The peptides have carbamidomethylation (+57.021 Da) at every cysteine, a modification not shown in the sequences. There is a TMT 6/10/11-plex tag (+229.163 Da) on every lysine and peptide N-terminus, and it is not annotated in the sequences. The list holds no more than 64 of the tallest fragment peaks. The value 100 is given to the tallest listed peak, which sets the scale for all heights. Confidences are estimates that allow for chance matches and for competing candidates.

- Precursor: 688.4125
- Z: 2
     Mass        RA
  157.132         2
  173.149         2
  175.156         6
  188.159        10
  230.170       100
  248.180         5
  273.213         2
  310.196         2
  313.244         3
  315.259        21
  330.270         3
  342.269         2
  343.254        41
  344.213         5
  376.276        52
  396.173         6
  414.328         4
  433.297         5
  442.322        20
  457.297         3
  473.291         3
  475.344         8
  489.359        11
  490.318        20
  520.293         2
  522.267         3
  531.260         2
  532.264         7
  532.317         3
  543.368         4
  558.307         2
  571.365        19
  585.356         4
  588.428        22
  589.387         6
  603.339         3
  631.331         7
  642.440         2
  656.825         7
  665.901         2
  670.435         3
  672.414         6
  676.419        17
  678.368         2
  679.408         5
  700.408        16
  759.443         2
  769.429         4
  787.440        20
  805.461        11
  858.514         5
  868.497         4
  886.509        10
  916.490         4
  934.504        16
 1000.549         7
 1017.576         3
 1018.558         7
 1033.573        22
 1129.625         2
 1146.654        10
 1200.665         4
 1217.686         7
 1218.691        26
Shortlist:
1) LVEESVNK	99%
Chemical formula: C55[13C]8H108N12[15N]2O19; Monoisotopic mass: 1374.8124 Da; Share of listed intensity explained: 68%; Cleavages seen: 7 of 7; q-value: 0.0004; Source protein: R3H domain-containing protein 2 (R3hdm2, Q80TM6); Protein positions: 21-28; Protein's organism: Mus musculus
Fragment ions: 230.170 [cleaved tag], 315.259 [a1], 343.254 [b1], 376.276 [y1], 414.328 [a2], 442.322 [b2], 473.291 [y2-NH3], 490.318 [y2], 543.368 [a3], 571.365 [b3], 589.387 [y3], 672.414 [a4], 676.419 [y4], 679.408 [precursor-H2O²⁺], 700.408 [b4], 759.443 [a5], 769.429 [b5-H2O], 787.440 [b5], 805.461 [y5], 858.514 [a6], 868.497 [b6-H2O], 886.509 [b6], 916.490 [y6-H2O], 934.504 [y6], 1000.549 [b7], 1033.573 [y7]

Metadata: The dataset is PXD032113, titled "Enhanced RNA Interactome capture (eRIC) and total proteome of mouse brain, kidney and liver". Sample species: Mus musculus. Experimental condition: strain: C57BL/6J; genotype: wild type. Proteolytic enzyme: trypsin. Measurements were performed with Orbitrap Fusion Lumos as the instrument.